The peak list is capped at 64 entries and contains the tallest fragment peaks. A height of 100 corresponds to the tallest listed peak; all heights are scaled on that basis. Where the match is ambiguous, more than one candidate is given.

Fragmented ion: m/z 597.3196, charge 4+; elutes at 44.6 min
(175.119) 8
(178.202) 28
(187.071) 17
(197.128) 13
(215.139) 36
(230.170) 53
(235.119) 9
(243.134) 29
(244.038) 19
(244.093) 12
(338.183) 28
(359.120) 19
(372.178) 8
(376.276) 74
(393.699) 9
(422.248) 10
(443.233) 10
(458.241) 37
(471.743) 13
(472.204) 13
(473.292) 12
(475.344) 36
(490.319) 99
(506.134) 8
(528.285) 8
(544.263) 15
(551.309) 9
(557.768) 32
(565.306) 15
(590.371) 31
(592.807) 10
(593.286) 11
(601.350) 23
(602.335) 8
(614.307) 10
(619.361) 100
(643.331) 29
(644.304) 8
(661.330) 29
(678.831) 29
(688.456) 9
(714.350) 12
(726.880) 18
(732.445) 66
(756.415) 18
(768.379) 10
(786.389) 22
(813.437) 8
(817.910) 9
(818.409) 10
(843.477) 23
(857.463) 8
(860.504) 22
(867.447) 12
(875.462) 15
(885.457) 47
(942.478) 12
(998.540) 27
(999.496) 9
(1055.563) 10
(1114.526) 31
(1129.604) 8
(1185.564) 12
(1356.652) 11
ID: IEPHHTAVLGEGDAVQLENK[+229.1629]
Match probability: 99%
Modifications: a TMT 6/10/11-plex tag on K20; Monoisotopic mass: 2385.2491 Da; Share of listed intensity explained: 64%; Bond coverage: 14 of 19; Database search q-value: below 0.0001; Organism: Mus musculus; Residues the ladder does not order: I1-E2, P3-H5, T6-A7, G12-D13
What each peak is:
(175.119) 8 = none
(178.202) 28 = none
(187.071) 17 = internal GE
(197.128) 13 = none
(215.139) 36 = a2
(230.170) 53 = intact tag
(235.119) 9 = internal PH
(243.134) 29 = b2
(244.038) 19 = none
(244.093) 12 = internal EN
(338.183) 28 = none
(359.120) 19 = internal GEGD
(372.178) 8 = internal PHH
(376.276) 74 = y1
(393.699) 9 = b7²⁺
(422.248) 10 = none
(443.233) 10 = b8²⁺
(458.241) 37 = none
(471.743) 13 = none
(472.204) 13 = none
(473.292) 12 = y2-NH3
(475.344) 36 = none
(490.319) 99 = y2
(506.134) 8 = none
(528.285) 8 = b10²⁺
(544.263) 15 = internal PHHTA
(551.309) 9 = none
(557.768) 32 = none
(565.306) 15 = none
(590.371) 31 = none
(592.807) 10 = b11²⁺
(593.286) 11 = none
(601.350) 23 = y3-H2O
(602.335) 8 = y3-NH3
(614.307) 10 = b5
(619.361) 100 = y3
(643.331) 29 = internal PHHTAV
(644.304) 8 = none
(661.330) 29 = none
(678.831) 29 = b13²⁺
(688.456) 9 = none
(714.350) 12 = b14²⁺
(726.880) 18 = none
(732.445) 66 = y4
(756.415) 18 = none
(768.379) 10 = b7-H2O
(786.389) 22 = b7
(813.437) 8 = none
(817.910) 9 = none
(818.409) 10 = none
(843.477) 23 = y5-NH3
(857.463) 8 = a8
(860.504) 22 = y5
(867.447) 12 = b8-H2O
(875.462) 15 = none
(885.457) 47 = b8
(942.478) 12 = none
(998.540) 27 = b9
(999.496) 9 = none
(1055.563) 10 = b10
(1114.526) 31 = none
(1129.604) 8 = none
(1185.564) 12 = none
(1356.652) 11 = b13

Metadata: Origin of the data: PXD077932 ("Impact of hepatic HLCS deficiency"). Sample source (organism): Mus musculus. Experimental condition: run type: fraction series; material: liver; genotype: Hlcs floxed; time: 24 h fasted; tmt mix: eGFP-injected control and iCre-injected Hlcs liver knockout; fraction: 12. enzyme=trypsin. Setup: Orbitrap Fusion Lumos, HCD.